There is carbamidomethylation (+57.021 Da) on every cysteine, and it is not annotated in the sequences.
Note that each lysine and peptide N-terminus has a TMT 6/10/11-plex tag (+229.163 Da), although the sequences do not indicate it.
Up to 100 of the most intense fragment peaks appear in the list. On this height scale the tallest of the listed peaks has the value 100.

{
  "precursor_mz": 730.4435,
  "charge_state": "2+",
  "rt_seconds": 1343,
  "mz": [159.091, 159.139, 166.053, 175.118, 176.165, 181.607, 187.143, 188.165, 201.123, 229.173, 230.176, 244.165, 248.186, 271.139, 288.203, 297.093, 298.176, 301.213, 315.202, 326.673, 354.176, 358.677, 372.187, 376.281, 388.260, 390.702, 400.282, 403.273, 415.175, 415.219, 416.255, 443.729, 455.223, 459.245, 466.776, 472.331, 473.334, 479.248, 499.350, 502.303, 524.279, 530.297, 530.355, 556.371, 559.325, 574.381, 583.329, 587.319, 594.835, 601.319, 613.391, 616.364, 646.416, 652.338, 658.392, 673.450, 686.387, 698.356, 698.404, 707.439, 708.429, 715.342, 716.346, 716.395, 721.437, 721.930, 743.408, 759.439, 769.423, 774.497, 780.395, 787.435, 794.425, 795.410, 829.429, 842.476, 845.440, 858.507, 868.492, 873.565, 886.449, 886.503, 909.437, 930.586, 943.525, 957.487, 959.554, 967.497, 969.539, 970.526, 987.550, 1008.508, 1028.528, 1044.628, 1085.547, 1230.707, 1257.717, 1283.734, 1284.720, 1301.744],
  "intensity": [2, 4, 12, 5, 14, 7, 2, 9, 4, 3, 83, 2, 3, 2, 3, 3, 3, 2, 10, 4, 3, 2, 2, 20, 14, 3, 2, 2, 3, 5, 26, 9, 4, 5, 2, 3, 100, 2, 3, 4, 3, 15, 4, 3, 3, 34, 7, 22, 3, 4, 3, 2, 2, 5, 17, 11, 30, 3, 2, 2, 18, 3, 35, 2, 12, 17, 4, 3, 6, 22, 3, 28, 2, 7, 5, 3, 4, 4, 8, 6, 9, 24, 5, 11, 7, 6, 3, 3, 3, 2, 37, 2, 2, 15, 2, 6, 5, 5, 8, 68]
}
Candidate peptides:
#1 WNGVTVTPK (0.99)
Modifications: only the fixed ones; Elemental formula: C62[13C]8H112N14[15N]2O17; Calculated monoisotopic mass: 1458.8600 Da; Error: +8.5 ppm; Bond coverage: 8 of 8; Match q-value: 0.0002; Observed mass: 1458.872 Da; Residues the ladder does not order: none
Marked peaks: imm. W (159.091); int. VT (201.123); int. NGV (271.139); int. VTP (298.176); int. NGVT (372.187); y1 (376.281); a1 (388.260); b1 (416.255); y2 (473.334); a2 (502.303); b2 (530.297); y3-H2O (556.371); a3 (559.325); y3 (574.381); b3 (587.319); a4 (658.392); y4 (673.450); b4 (686.387); precursor-H2O++ (721.437); precursor-NH3++ (721.930); a5 (759.439); b5-H2O (769.423); y5 (774.497); b5 (787.435); a6 (858.507); b6-H2O (868.492); y6 (873.565); b6 (886.503); y7 (930.586); a7 (959.554); b7-H2O (969.539); b7-NH3 (970.526); b7 (987.550); y8 (1044.628)

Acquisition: Derived from Escherichia coli. Recorded for this sample: strain: DH5-alpha; material: cell lysate digest; medium: LB broth. Digestion was done with trypsin. Note that the data were acquired on Orbitrap Fusion with HCD fragmentation.